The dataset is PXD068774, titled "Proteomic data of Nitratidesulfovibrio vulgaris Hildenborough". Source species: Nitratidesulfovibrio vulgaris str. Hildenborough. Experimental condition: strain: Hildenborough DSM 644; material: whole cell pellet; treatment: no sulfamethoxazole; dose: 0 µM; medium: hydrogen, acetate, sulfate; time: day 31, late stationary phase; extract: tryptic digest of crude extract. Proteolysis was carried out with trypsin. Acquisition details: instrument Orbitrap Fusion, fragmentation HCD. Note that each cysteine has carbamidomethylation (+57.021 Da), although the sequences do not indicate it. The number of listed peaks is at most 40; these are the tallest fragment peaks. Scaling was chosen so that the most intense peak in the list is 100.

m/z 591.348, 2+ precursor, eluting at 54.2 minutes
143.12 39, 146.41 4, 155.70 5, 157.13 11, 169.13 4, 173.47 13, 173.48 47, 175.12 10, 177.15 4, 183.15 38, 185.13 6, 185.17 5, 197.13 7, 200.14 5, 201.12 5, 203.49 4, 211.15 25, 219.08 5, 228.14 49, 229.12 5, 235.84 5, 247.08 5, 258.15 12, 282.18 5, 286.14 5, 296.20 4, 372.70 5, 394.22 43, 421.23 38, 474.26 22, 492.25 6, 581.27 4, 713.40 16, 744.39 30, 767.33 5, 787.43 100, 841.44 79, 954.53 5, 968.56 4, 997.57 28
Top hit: AIPIPVVTTDR (secure, 98%)
Mods: none | Molecular formula: C53H92N14O16 | Monoisotopic mass: 1180.6816 Da | Matched intensity: 30% | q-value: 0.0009 | Protein's organism: Nitratidesulfovibrio vulgaris | Measured neutral mass: 1180.681 Da | Stretches of unproven order: A1-I2, P5-V7, T8-D10
Interpreted peaks:
mz,ion
157.13,a2
175.12,y1
185.13,b2
282.18,b3
296.20,int. PVV
394.22,y7^2
492.25,y4
787.43,y7
997.57,y9